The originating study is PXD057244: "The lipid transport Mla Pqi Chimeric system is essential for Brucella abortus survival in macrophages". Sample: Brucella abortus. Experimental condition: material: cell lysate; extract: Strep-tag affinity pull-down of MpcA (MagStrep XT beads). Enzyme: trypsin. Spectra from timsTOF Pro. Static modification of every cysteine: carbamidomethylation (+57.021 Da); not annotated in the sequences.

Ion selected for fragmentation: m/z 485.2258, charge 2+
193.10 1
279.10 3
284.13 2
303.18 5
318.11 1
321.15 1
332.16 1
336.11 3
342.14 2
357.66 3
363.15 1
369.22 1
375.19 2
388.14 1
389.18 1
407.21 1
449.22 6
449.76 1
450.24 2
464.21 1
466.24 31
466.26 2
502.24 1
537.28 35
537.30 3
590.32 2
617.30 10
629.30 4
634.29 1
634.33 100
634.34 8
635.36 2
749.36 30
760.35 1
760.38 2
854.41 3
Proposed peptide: GYDPAYGAR
Conf.: 0.99
Runners-up: none
Modified residues: none | Monoisotopic mass: 968.4352 Da | Precursor error: +1.9 ppm | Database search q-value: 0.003 | Precursor neutral mass: 968.437 Da | Residues the ladder does not order: G1-Y2, G7-R9
Fragment assignments: 303.18: y3 | 466.24: y4 | 537.28: y5 | 634.33: y6 | 749.36: y7 | 375.19: y7^2+ | 336.11: b3 | 449.22: y4-NH3 | 617.30: y6-NH3 | 318.11: b3-H2O | 193.10: a2 | 279.10: internal YD | 284.13: internal DPA | 389.18: internal PAYG